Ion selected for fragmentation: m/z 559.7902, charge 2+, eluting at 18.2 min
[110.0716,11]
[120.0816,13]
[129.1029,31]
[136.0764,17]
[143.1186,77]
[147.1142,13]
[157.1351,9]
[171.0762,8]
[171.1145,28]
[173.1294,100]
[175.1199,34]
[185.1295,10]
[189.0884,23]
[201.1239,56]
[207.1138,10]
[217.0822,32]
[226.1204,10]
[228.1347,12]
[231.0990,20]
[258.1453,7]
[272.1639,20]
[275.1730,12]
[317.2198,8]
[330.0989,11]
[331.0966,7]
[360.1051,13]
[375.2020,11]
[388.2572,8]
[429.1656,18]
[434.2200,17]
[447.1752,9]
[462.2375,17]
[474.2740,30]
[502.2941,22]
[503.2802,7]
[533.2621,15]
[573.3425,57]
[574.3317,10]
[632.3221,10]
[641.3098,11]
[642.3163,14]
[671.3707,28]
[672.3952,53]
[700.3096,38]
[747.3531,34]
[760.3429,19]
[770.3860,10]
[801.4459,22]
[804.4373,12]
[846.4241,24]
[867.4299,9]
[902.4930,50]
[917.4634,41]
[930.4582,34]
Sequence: SETEVVAIDR, probability 99%
Modified residues: none; Formula: C46H79N13O19; Monoisotopic mass: 1117.5615 Da; Error: +3.9 ppm; Share of listed intensity explained: 27%; From protein: Pyridine nucleotide-disulfide oxidoreductase (C3Y92_14575, A0A4P6HMG7); Order not fixed by the main ion series: S1-E2, A7-D9
Ions assigned: 175.1199 is y1; 189.0884 is a2; 217.0822 is b2; 429.1656 is b4-18; 447.1752 is b4; 474.2740 is y4; 573.3425 is y5; 672.3952 is y6; 801.4459 is y7; 902.4930 is y8
Probable second peptide in the scan: SLAVDEDIQK (2+, m/z 559.29): 147.1142 is y1; 201.1239 is b2; 272.1639 is b3; 275.1730 is y2; 388.2572 is y3; 503.2802 is y4; 747.3531 is y6; 846.4241 is y7; 917.4634 is y8

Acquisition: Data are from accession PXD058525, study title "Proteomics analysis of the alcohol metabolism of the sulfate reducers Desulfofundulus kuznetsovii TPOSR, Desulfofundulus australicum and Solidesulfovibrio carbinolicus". The sample was digested using trypsin. Spectra were recorded on Orbitrap Exploris 480 using HCD fragmentation.